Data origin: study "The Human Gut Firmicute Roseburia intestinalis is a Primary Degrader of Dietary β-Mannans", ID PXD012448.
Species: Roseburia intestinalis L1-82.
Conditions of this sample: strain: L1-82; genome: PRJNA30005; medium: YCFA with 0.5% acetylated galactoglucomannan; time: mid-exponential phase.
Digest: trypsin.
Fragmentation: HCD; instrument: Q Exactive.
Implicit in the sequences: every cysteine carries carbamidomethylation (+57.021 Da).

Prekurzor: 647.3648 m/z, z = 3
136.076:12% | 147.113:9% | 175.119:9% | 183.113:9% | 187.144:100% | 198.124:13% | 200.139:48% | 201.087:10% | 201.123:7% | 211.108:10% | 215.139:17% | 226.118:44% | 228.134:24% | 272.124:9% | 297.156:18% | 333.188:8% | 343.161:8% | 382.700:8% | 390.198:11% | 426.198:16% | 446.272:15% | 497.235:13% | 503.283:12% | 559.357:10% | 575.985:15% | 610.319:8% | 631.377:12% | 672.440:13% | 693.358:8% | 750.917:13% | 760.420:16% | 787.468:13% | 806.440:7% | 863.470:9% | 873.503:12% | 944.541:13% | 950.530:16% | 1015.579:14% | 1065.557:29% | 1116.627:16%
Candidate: TIPQAEALTAALEKINEK (99%)
Elemental formula: C85H146N22O29
Share of listed intensity explained: 74%
Backbone bonds with an ion: 11 of 17
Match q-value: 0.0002
From protein: Adenylate kinase (adk, C7GCY3)
Residues: 89-106
Species: Roseburia intestinalis
Residues the ladder does not order: T1-I2, P3-Q4, A5-L8, N16-E17
Peak annotations:
mz,ion
147.113,y1+
390.198,y3+
503.283,y4+
631.377,y5+
760.420,y6+
873.503,y7+
944.541,y8+
1015.579,y9+
1116.627,y10+
750.917,y14++
863.470,y16++
575.985,y16+++
215.139,b2+
693.358,b7-H2O+
806.440,b8-H2O+
187.144,a2+
198.124,internal-PQ-CO
200.139,internal-IN-CO
201.087,internal-AE
226.118,internal-PQ
228.134,internal-IN
272.124,internal-AEA
297.156,internal-PQA
426.198,internal-PQAE
497.235,internal-PQAEA
610.319,internal-PQAEAL